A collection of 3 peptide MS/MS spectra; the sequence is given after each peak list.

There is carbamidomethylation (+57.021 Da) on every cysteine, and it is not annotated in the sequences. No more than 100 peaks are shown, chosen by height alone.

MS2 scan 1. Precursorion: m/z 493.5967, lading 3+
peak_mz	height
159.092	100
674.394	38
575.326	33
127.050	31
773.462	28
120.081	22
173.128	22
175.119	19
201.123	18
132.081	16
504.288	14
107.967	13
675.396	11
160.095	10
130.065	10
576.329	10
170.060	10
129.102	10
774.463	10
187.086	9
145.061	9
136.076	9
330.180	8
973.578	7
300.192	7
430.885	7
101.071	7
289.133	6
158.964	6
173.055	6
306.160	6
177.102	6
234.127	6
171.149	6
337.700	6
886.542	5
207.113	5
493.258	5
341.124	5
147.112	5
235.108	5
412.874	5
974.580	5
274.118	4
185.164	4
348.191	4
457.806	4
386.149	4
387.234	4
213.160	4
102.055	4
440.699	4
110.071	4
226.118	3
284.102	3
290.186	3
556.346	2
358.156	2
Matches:
#1 GDWFSIVVASNKR: 99%
Monoisotopic mass: 1477.7678 Da; Matched intensity: 67%; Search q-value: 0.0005; Neutral mass: 1477.768 Da
Marked peaks:
m/z 175.12: y1
m/z 504.29: y4
m/z 575.33: y5
m/z 674.39: y6
m/z 337.70: y6²⁺
m/z 773.46: y7
m/z 387.23: y7²⁺
m/z 886.54: y8
m/z 973.58: y9
m/z 173.06: b2
m/z 341.12: b3-H2O
m/z 145.06: a2
m/z 173.13: internal-SI-CO
m/z 185.16: internal-IV-CO
m/z 201.12: internal-SI
m/z 207.11: internal-FS-CO
m/z 213.16: internal-IV
m/z 235.11: internal-FS
m/z 300.19: internal-SIV
m/z 330.18: internal-FSI-H2O
m/z 348.19: internal-FSI
m/z 120.08: immonium F
m/z 159.09: immonium W
m/z 160.10: immonium W M+1
m/z 576.33: y5 M+1
m/z 675.40: y6 M+1
m/z 774.46: y7 M+1
m/z 974.58: y9 M+1

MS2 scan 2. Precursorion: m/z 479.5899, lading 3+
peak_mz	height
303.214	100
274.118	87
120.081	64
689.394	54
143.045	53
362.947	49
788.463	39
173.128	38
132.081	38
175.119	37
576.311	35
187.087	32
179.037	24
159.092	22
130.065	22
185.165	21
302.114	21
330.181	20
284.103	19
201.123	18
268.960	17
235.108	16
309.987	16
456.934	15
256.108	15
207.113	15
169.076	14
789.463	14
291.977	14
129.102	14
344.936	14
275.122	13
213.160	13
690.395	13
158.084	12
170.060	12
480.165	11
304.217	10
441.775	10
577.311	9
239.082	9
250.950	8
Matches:
#1 DWFSIVLASDKR: 99%
Monoisotopic mass: 1435.7460 Da; Matched intensity: 61%; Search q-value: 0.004; Protein match: RCG31930 (Mup4, A0A8I6A4R9); Taxon: Rattus norvegicus; Neutral mass: 1435.748 Da
Marked peaks:
m/z 175.12: y1
m/z 303.21: y2
m/z 576.31: y5
m/z 689.39: y6
m/z 788.46: y7
m/z 302.11: b2
m/z 284.10: b2-H2O
m/z 274.12: a2
m/z 173.13: internal-SI-CO
m/z 185.17: internal-IV-CO
m/z 201.12: internal-SI
m/z 207.11: internal-FS-CO
m/z 213.16: internal-IV
m/z 235.11: internal-FS
m/z 120.08: immonium F
m/z 159.09: immonium W
m/z 275.12: a2 M+1
m/z 304.22: y2 M+1
m/z 577.31: y5 M+1
m/z 690.40: y6 M+1
m/z 789.46: y7 M+1

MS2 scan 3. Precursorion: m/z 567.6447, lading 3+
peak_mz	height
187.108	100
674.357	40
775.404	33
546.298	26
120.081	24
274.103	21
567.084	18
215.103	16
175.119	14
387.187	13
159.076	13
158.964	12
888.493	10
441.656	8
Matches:
#1 DVSGEIVLITGAGSGLGR: 90%
Monoisotopic mass: 1699.9105 Da; Matched intensity: 82%; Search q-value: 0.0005; Protein match: Short chain dehydrogenase/reductase family 16C, member 6 (Sdr16c6, D3ZN35); Taxon: Rattus norvegicus; Neutral mass: 1699.912 Da
Marked peaks:
m/z 175.12: y1
m/z 546.30: y6
m/z 674.36: y8
m/z 775.40: y9
m/z 888.49: y10
m/z 215.10: b2
m/z 187.11: a2
m/z 159.08: internal-TG
m/z 274.10: internal-SGE
m/z 387.19: internal-SGEI

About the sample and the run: The origin of the sample is Rattus norvegicus. The peptides result from digestion with trypsin.